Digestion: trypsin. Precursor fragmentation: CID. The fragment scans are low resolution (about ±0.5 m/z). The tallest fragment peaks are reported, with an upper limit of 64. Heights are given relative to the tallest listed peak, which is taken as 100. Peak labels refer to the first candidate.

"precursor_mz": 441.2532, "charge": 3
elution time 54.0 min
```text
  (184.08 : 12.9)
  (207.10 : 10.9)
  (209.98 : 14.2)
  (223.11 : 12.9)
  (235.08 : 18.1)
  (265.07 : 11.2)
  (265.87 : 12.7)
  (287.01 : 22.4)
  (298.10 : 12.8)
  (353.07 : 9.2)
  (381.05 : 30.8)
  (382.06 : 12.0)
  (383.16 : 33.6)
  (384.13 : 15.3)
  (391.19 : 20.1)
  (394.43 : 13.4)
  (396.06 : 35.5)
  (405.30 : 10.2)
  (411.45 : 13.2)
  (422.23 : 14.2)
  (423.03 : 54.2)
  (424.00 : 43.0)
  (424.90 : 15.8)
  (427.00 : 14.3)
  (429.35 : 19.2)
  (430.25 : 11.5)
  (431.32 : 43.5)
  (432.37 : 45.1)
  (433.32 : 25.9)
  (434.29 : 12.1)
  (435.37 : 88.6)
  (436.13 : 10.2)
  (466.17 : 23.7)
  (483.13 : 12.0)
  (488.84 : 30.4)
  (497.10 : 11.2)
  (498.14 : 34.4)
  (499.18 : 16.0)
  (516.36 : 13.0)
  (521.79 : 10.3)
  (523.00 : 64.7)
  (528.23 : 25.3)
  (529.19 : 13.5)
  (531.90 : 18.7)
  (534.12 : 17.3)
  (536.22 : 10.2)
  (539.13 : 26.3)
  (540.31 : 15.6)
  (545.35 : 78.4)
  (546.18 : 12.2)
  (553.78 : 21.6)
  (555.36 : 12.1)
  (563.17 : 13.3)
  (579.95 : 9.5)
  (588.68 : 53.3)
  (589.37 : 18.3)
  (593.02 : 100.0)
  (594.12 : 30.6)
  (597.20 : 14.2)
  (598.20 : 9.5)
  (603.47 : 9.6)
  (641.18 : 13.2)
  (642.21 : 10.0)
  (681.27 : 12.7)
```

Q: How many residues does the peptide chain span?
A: Residue count: 11.

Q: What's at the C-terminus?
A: K (lysine).

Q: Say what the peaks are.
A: 207.10 (a2), 235.08 (b2), 391.19 (y3), 528.23 (y4), 531.90 (b9++), 534.12 (b5), 588.68 (b10++), 593.02 (y10++), 681.27 (b6)

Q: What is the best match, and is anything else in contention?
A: HPISVFLHMLK - 99%

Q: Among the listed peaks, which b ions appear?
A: b2, b5, b6, b9 and b10.

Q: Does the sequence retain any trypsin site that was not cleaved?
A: Missed cleavages: none.

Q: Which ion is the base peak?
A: Assignment for m/z 593.02: y10++, i.e. the last 10 residues (PISVFLHMLK), charge 2+.

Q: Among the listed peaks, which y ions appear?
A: y3, y4 and y10.